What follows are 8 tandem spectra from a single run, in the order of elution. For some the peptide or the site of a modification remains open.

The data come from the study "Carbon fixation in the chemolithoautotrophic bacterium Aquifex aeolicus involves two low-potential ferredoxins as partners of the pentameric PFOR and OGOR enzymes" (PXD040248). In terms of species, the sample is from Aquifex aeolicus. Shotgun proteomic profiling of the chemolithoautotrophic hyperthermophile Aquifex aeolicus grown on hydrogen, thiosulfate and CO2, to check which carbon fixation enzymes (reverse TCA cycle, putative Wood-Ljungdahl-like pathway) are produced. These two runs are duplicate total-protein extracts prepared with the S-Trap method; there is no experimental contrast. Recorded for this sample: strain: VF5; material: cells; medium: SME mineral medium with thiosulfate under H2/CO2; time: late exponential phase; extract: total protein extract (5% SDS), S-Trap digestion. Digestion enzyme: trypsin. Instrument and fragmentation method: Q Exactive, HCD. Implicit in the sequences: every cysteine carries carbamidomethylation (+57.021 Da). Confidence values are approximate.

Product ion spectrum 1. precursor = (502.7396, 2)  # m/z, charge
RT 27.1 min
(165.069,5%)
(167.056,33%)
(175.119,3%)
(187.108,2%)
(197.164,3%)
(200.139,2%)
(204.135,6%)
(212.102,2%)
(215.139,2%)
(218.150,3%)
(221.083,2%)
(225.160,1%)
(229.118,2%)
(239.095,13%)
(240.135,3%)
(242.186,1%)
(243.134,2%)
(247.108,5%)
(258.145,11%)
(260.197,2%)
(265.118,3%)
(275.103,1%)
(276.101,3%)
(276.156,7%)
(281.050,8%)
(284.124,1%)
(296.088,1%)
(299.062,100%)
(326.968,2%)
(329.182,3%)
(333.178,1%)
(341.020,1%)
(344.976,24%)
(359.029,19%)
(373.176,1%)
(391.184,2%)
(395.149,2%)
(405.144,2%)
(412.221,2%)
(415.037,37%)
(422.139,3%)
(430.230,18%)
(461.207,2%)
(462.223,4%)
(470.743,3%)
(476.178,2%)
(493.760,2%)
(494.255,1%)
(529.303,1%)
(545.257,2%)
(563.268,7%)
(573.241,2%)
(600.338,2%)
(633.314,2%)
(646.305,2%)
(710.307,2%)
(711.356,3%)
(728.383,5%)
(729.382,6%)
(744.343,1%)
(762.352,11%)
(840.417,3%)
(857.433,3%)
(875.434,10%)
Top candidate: M(+15.99)QEAVPEGK
Confidence: fairly high
Protein match: Malonyl CoA-acyl carrier protein transacylase (fabD, O67041)
Fragment matches: 204.135 (y2); 333.178 (y3); 430.230 (y4); 529.303 (y5); 600.338 (y6); 729.382 (y7); 857.433 (y8); 276.101 (b2); 405.144 (b3); 476.178 (b4); 187.108 (y2-NH3); 412.221 (y4-H2O); 711.356 (y7-H2O); 840.417 (y8-NH3); 212.102 (b2-CH4SO); 470.743 (prec-CH4SO^2+)

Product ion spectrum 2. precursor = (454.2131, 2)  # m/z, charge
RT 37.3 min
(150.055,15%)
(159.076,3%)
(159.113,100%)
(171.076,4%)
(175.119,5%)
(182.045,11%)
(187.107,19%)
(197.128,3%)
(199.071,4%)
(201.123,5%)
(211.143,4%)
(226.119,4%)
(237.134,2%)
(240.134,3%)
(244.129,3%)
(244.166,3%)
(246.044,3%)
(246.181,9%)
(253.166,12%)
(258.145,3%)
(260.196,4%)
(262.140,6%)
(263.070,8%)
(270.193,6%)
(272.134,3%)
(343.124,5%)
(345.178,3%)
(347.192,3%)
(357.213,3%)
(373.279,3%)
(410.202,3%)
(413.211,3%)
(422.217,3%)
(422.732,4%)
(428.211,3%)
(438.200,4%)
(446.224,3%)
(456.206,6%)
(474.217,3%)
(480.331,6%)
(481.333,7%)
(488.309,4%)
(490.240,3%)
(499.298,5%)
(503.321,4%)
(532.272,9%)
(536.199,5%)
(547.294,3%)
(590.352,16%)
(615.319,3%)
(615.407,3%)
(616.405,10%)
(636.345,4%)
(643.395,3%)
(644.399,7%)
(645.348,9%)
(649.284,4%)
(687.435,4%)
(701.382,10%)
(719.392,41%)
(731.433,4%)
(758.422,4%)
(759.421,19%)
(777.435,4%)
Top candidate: DM(+15.99)LGQAEK
Confidence: low
Fragment matches: 347.192 (y3); 532.272 (y5); 645.348 (y6); 263.070 (b2); 258.145 (y2-H2O); 199.071 (b2-CH4SO); 422.217 (prec-CH4SO^2+)

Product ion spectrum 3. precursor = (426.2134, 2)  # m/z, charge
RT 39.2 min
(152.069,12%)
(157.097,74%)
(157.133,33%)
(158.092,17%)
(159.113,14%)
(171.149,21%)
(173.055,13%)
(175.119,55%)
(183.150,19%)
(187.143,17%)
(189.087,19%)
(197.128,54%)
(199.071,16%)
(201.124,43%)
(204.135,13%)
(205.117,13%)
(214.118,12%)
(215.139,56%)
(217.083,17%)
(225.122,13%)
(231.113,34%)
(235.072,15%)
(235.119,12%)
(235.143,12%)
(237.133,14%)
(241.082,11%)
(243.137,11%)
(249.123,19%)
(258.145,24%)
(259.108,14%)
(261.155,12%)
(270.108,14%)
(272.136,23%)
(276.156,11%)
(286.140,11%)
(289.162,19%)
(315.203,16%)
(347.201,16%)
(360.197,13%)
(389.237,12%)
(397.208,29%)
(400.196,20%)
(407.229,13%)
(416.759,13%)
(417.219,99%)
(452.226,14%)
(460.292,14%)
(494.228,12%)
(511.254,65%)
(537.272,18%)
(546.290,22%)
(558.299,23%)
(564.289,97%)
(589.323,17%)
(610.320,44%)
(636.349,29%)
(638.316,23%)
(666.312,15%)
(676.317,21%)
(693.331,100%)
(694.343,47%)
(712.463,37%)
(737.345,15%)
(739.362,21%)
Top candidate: GVEFGANR isolated at M+2
Confidence: fairly high
Protein match: Biotin synthase (bioB, O67104)
Fragment matches: 175.119 (y1); 289.162 (y2); 360.197 (y3); 417.219 (y4); 564.289 (y5); 693.331 (y6); 157.097 (b2); 286.140 (b3); 158.092 (y1-NH3); 272.136 (y2-NH3); 400.196 (y4-NH3); 258.145 (a3)

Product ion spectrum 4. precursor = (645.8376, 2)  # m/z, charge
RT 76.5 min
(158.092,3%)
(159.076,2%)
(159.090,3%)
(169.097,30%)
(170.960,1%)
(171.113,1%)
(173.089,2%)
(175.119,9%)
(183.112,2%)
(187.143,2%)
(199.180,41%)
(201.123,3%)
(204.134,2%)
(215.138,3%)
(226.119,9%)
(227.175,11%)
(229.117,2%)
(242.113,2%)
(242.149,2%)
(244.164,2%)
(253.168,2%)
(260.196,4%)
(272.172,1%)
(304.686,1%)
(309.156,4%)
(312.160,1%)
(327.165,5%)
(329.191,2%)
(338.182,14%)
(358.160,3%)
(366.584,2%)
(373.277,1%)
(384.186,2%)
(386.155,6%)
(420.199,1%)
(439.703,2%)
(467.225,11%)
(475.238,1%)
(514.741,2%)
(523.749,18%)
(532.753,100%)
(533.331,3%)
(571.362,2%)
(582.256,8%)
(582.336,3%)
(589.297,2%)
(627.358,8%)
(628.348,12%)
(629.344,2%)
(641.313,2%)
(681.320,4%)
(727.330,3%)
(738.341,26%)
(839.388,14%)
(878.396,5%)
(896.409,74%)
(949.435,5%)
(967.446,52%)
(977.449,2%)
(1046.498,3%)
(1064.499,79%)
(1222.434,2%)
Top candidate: IIPAGTGVDEYR
Confidence: high
Protein match: DNA-directed RNA polymerase subunit beta' (rpoC, O67763)
Fragment matches: 175.119 (y1); 338.182 (y2); 467.225 (y3); 582.256 (y4); 681.320 (y5); 738.341 (y6); 839.388 (y7); 420.199 (y7^2+); 896.409 (y8); 967.446 (y9); 1064.499 (y10); 532.753 (y10^2+); 589.297 (y11^2+); 227.175 (b2); 158.092 (y1-NH3); 878.396 (y8-H2O); 439.703 (y8-H2O^2+); 949.435 (y9-H2O); 1046.498 (y10-H2O); 523.749 (y10-H2O^2+); 199.180 (a2); 159.076 (GT internal); 169.097 (PA internal); 226.119 (PAG internal); 327.165 (PAGT internal); 384.186 (PAGTG internal)

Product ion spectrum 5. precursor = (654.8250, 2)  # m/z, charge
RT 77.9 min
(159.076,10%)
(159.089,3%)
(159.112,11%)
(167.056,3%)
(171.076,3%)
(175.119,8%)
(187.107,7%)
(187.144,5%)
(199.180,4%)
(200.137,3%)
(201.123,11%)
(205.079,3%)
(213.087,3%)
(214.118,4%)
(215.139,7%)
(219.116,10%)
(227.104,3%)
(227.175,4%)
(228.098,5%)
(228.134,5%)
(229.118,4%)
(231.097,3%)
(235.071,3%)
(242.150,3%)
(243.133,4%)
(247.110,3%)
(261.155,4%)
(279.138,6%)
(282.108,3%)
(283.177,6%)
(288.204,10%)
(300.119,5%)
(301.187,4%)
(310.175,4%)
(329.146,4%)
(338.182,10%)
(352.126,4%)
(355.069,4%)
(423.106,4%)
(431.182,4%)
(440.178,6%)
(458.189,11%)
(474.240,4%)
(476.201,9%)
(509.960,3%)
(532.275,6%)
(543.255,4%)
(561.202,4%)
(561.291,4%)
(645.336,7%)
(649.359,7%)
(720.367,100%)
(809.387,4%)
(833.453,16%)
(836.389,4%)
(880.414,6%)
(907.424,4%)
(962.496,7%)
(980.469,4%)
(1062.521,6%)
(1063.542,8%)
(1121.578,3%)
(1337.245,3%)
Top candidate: TGSTEIPGVEYR
Confidence: high
Protein match: Universal stress protein Aq_178 (aq_178, O66565)
Fragment matches: 175.119 (y1); 338.182 (y2); 720.367 (y6); 833.453 (y7); 962.496 (y8); 1063.542 (y9); 532.275 (y9^2+); 159.076 (b2); 476.201 (b5); 228.098 (b3-H2O); 329.146 (b4-H2O); 458.189 (b5-H2O); 201.123 (VE-CO internal); 213.087 (TE-H2O internal); 215.139 (EI-CO internal); 229.118 (VE internal); 231.097 (TE internal); 243.133 (EI internal)

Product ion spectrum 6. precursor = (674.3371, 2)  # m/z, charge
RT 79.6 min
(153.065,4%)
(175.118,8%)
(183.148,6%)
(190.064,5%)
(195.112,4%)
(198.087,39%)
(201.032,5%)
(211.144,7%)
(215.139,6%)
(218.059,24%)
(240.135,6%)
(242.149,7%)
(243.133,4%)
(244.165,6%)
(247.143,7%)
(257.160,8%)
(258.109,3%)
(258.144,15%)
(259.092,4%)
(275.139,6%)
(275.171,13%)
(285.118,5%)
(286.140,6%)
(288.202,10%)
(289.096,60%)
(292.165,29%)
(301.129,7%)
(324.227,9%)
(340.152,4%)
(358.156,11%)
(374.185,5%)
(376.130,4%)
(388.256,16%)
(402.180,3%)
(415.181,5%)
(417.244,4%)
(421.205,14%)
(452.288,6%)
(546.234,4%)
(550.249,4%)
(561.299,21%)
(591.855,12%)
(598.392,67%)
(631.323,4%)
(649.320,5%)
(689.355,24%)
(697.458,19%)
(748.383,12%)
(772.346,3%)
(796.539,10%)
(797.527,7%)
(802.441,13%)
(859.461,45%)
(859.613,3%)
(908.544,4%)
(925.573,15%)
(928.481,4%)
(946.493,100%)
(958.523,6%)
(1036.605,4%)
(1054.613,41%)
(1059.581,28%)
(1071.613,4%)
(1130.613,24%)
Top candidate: GCALSGLQGSEIR
Confidence: high
Protein match: Heterodisulfide reductase subunit A (hdrA, O66715)
Fragment matches: 175.118 (y1); 288.202 (y2); 417.244 (y3); 561.299 (y5); 689.355 (y6); 802.441 (y7); 859.461 (y8); 946.493 (y9); 1059.581 (y10); 1130.613 (y11); 218.059 (b2); 289.096 (b3); 402.180 (b4); 546.234 (b6); 928.481 (y9-H2O); 190.064 (a2); 374.185 (a4); 215.139 (EI-CO internal); 240.135 (LSG-H2O internal); 242.149 (LQ internal); 243.133 (EI internal); 258.144 (LSG internal)

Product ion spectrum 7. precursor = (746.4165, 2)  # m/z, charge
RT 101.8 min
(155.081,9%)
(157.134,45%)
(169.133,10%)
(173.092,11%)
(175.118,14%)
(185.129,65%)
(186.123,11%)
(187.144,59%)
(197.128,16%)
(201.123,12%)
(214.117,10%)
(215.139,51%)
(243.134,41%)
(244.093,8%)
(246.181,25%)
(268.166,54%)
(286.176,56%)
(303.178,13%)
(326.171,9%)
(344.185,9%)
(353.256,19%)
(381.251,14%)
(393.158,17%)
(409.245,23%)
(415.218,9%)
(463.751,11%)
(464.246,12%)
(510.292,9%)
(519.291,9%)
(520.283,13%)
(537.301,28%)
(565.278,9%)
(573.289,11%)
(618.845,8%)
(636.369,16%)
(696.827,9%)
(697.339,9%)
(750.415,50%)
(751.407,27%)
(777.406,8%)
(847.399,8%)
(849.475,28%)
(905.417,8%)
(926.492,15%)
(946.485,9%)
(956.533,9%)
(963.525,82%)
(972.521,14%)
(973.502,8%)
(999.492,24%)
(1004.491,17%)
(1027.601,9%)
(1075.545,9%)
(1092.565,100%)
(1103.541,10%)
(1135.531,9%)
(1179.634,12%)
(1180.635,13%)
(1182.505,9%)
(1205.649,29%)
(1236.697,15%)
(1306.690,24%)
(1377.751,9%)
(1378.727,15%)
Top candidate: IATLENVNVQYVK isolated at M+1
Confidence: high
Protein match: Flagellar motor switch protein FliG (fliG, O66891)
Fragment matches: 246.181 (y2); 409.245 (y3); 537.301 (y4); 636.369 (y5); 750.415 (y6); 849.475 (y7); 963.525 (y8); 1092.565 (y9); 1205.649 (y10); 1306.690 (y11); 1377.751 (y12); 185.129 (b2); 286.176 (b3); 519.291 (y4-H2O); 520.283 (y4-NH3); 946.485 (y8-NH3); 1075.545 (y9-NH3); 268.166 (b3-H2O); 381.251 (b4-H2O); 510.292 (b5-H2O); 157.134 (a2); 155.081 (AT-H2O internal); 173.092 (AT internal); 186.123 (NV-CO internal); 187.144 (TL-CO internal); 197.128 (TL-H2O internal); 214.117 (NV internal); 215.139 (TL internal); 243.134 (LE internal); 244.093 (EN internal); 415.218 (ATLE internal)

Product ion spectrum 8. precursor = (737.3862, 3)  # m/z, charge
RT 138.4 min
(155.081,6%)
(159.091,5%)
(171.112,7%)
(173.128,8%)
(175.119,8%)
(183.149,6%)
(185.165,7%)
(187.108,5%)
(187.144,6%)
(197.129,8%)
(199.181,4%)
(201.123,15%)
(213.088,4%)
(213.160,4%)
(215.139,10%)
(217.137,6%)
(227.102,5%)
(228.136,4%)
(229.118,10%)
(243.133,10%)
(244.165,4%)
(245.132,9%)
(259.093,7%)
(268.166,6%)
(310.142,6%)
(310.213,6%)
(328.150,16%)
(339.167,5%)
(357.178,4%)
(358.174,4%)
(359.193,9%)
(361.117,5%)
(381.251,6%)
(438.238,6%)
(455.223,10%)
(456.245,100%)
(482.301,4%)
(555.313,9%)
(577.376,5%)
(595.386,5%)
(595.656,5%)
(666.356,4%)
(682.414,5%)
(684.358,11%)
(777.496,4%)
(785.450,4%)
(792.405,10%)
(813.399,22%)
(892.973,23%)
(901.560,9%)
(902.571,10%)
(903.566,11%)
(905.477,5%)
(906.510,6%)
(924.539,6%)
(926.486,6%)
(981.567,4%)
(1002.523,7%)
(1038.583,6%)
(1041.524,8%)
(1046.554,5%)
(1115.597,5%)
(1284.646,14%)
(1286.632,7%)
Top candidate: APVLTLSLEGGMDIEEVPPDK
Confidence: fairly high
Protein match: Succinyl-CoA ligase beta subunit (sucC1, O67330)
Fragment matches: 359.193 (y3); 456.245 (y4); 555.313 (y5); 684.358 (y6); 813.399 (y7); 926.486 (y8); 1041.524 (y9); 268.166 (b3); 381.251 (b4); 482.301 (b5); 595.386 (b6); 682.414 (b7); 924.539 (b9); 981.567 (b10); 1038.583 (b11); 1284.646 (b13); 438.238 (y4-H2O); 577.376 (b6-H2O); 777.496 (b8-H2O); 173.128 (LS-CO internal); 185.165 (VL-CO internal); 187.144 (LT-CO internal); 197.129 (PV internal); 201.123 (LS internal); 213.088 (PD internal); 213.160 (VL internal); 215.139 (LT internal); 229.118 (DI internal); 243.133 (LE internal); 259.093 (EE internal); 310.142 (PPD internal); 310.213 (PVL internal); 357.178 (LEGG internal); 361.117 (GGMD internal)